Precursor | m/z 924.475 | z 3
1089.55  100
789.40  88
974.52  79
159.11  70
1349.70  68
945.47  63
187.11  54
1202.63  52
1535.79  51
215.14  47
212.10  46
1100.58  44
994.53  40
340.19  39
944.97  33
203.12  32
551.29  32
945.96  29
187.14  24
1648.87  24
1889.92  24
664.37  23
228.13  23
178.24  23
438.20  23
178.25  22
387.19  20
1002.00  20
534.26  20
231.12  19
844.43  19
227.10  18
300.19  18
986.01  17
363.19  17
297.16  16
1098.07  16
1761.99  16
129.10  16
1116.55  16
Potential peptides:
1. SVITGDPNPEIIWFIN(+0.98)GKPLSESEK	90%
PTMs: deamidation on N16 | Intensity explained: 67% | Bonds covered: 11 of 24 | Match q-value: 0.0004 | Species: Caenorhabditis elegans | Neutral mass: 2770.403 Da | Order not fixed by the main ion series: S1-V2, T4-N8, P9-I11, G17-K18, P19-E22, S23-K25
Explained peaks: 129.10 = y1-18; 159.11 = a2; 187.11 = b2; 187.14 = IT-28 internal; 212.10 = PN internal; 215.14 = IT internal; 227.10 = PE internal; 300.19 = b3; 340.19 = PEI internal; 363.19 = y3; 387.19 = ITGD internal; 438.20 = PNPE internal; 664.37 = PNPEII internal; 789.40 = y7; 974.52 = y9; 986.01 = y17-17^2; 994.53 = y17^2; 1089.55 = y10; 1202.63 = y11; 1349.70 = y12; 1535.79 = y13; 1648.87 = y14

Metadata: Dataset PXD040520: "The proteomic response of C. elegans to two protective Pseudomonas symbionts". Organism: Caenorhabditis elegans. Conditions of this sample: material: whole body; genotype: wild type; treatment: Pseudomonas lurida MYb11; time: 12 h post L4 (young adult); medium: peptone-free medium plates. Protein digestion was performed with trypsin. For these measurements the instrument was Orbitrap Fusion Lumos and fragmentation was done by HCD.